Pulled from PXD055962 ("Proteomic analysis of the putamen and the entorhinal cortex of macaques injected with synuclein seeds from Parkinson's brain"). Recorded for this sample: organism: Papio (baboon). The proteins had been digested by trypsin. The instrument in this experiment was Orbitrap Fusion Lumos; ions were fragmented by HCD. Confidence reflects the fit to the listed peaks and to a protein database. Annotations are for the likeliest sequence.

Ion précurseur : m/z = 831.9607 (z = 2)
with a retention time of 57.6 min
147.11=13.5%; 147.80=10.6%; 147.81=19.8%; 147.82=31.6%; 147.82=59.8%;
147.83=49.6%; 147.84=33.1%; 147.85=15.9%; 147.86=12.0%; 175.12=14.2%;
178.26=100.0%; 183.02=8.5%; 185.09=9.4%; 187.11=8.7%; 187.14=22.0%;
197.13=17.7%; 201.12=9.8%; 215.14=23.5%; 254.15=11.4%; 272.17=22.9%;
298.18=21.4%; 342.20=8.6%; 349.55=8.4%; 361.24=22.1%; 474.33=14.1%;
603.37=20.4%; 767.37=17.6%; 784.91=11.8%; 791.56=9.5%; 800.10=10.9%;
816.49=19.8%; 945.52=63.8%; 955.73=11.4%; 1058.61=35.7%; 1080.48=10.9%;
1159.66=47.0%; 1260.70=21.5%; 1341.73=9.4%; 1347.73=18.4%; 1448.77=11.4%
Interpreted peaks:
y1 147.11
a2 187.14
b2-H2O 197.13
b2 215.14
b3-H2O 298.18
internal VEI 342.20
y3 361.24
y4 474.33
y5 603.37
y7 816.49
y8 945.52
y9 1058.61
y10 1159.66
y11 1260.70
y12 1347.73
y13 1448.77
Call: LTTSTTIENVEITIK
Match probability: 99%
Formula: C72H127N17O27
Precursor error: -1.1 ppm
Intensity explained: 43%
Backbone bonds with an ion: 11 of 14
Neutral mass: 1661.907 Da
Order not shown by the fragments: L1-T2, N9-V10, T13-I14